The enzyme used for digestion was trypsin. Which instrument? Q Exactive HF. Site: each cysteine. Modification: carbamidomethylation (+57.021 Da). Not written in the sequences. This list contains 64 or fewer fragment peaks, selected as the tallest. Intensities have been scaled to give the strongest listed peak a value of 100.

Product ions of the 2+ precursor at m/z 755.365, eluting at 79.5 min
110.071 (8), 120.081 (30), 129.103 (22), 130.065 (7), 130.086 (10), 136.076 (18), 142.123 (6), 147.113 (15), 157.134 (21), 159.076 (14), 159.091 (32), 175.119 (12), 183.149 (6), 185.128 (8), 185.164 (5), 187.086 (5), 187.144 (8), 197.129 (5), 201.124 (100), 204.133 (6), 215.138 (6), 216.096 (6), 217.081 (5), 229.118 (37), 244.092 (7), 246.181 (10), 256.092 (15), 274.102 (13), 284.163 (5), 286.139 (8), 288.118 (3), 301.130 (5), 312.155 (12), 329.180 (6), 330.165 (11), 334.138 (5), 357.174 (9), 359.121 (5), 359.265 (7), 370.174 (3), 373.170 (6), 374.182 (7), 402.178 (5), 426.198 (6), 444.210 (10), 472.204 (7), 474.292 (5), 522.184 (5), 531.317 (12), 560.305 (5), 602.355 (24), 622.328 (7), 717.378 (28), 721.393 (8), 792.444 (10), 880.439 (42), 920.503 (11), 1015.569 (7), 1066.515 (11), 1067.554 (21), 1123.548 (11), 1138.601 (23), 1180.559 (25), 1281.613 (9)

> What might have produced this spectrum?
- DLTGGWYDAGDLVK | confident, 99%

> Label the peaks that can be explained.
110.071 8 ?
120.081 30 ?
129.103 22 y(1)-H2O
130.065 7 ?
130.086 10 y(1)-NH3
136.076 18 imm Y
142.123 6 ?
147.113 15 y(1)
157.134 21 ?
159.076 14 TG internal
159.091 32 imm W
175.119 12 ?
183.149 6 ?
185.128 8 ?
185.164 5 ?
187.086 5 ?
187.144 8 LT-CO internal
197.129 5 LT-H2O internal
201.124 100 a(2)
204.133 6 ?
215.138 6 LT internal
216.096 6 TGG internal
217.081 5 ?
229.118 37 b(2)
244.092 7 DAG internal
246.181 10 y(2)
256.092 15 ?
274.102 13 ?
284.163 5 ?
286.139 8 GDL internal
288.118 3 ?
301.130 5 GGW internal
312.155 12 b(3)-H2O
329.180 6 LTGG internal
330.165 11 b(3)
334.138 5 ?
357.174 9 AGDL internal
359.121 5 DAGD internal
359.265 7 y(3)
370.174 3 ?
373.170 6 ?
374.182 7 ?
402.178 5 TGGW internal
426.198 6 b(5)-H2O
444.210 10 b(5)
472.204 7 ?
474.292 5 y(4)
522.184 5 ?
531.317 12 y(5)
560.305 5 ?
602.355 24 y(6)
622.328 7 ?
717.378 28 y(7)
721.393 8 ?
792.444 10 ?
880.439 42 y(8)
920.503 11 ?
1015.569 7 ?
1066.515 11 y(9)
1067.554 21 ?
1123.548 11 y(10)
1138.601 23 ?
1180.559 25 y(11)
1281.613 9 y(12)

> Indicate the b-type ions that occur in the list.
b2, b3 and b5.